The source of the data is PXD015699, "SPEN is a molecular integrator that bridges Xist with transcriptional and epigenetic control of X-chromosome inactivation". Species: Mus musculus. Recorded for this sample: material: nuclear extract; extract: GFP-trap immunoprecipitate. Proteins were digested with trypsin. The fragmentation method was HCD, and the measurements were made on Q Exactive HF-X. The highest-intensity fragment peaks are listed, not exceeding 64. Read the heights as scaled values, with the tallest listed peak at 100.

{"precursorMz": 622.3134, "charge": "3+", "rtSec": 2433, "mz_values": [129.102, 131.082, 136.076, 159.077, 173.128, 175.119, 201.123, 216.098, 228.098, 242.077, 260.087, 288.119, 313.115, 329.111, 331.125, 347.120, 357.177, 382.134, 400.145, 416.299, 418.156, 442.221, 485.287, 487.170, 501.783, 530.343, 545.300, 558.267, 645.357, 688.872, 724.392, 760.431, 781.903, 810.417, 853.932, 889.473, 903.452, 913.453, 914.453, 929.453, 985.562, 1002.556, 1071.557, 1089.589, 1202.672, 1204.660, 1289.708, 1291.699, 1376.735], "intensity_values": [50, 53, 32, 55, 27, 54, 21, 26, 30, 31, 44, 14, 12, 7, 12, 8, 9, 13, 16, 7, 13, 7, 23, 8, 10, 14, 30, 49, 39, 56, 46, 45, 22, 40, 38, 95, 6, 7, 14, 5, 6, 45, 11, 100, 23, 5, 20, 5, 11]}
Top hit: ASSGDASSLSIEETNKLR [firm]
Calculated monoisotopic mass: 1863.9174 Da; Share of listed intensity explained: 78%; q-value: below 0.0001; Protein: U4/U6.U5 tri-snRNP-associated protein 1 (Sart1, Q9Z315); Position in protein: 110-127; Protein's organism: Mus musculus; Residues whose order the peaks leave open: A1-S2, E13-T14, K16-L17
Peak assignments:
mz,ion
175.119,y1 +R
416.299,y3 +KL
530.343,y4 +N
760.431,y6 +ET
889.473,y7 +E
1002.556,y8 +I
501.783,y8++
1089.589,y9 +S
545.300,y9++
1202.672,y10 +L
1289.708,y11 +S
645.357,y11++
1376.735,y12 +S
688.872,y12++
724.392,y13++ +A
781.903,y14++ +D
810.417,y15++ +G
853.932,y16++ +S
159.077,b2 +AS
418.156,b5 +SGD
228.098,b3-H2O
400.145,b5-H2O
131.082,a2
173.128,internal-SL-CO
201.123,internal-SL
216.098,internal-TN
242.077,internal-SGD-H2O
260.087,internal-SGD
331.125,internal-SGDA
347.120,internal-SSGD